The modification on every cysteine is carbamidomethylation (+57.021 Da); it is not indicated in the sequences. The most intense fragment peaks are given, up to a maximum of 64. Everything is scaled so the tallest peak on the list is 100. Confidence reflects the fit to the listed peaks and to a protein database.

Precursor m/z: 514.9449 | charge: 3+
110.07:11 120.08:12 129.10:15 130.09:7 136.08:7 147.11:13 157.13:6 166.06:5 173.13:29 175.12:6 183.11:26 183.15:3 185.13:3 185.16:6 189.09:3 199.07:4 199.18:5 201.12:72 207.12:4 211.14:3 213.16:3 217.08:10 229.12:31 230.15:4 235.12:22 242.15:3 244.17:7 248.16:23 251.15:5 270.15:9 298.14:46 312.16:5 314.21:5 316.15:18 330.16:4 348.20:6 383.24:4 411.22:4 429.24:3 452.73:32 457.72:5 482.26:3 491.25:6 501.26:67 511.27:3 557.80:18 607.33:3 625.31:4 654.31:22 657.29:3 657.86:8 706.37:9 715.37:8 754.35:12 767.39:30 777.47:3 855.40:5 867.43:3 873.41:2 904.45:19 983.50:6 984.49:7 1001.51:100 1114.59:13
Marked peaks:
147.11  y1
248.16  y2
491.25  y4
654.31  y5
767.39  y6
904.45  y7
452.73  y7²⁺
1001.51  y8
501.26  y8²⁺
1114.59  y9
557.80  y9²⁺
607.33  y10²⁺
657.86  y11²⁺
715.37  y12²⁺
229.12  b2
330.16  b3
429.24  b4
129.10  y1-H2O
130.09  y1-NH3
230.15  y2-H2O
983.50  y8-H2O
984.49  y8-NH3
706.37  y12-H2O²⁺
312.16  b3-H2O
411.22  b4-H2O
201.12  a2
183.15  internal-LP-CO
185.16  internal-VL-CO
189.09  internal-DT-CO
199.07  internal-DT-H2O
207.12  internal-PH-CO
211.14  internal-LP
213.16  internal-VL
217.08  internal-DT
235.12  internal-PH
251.15  internal-HL
298.14  internal-DTV-H2O
314.21  internal-TVL
316.15  internal-DTV
348.20  internal-LPH
511.27  internal-PHLY
625.31  internal-PHLYN
754.35  internal-PHLYNE
110.07  imm(H)
136.08  imm(Y)
Peptide candidates:
  LDTVLPHLYNETK	confident, 99%
Elemental formula: C70H111N17O22
Calculated mass: 1541.8090 Da
Share of listed intensity explained: 83%
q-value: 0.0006
Protein: Cullin-associated NEDD8-dissociated protein 1 (CAND1, Q86VP6)
Species: Homo sapiens
Termini: one end was not made by the enzyme

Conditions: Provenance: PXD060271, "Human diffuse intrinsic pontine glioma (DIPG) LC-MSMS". This sample is of Homo sapiens origin. Proteins were cut into peptides with trypsin. MS instrument: Q Exactive HF | fragmentation: HCD.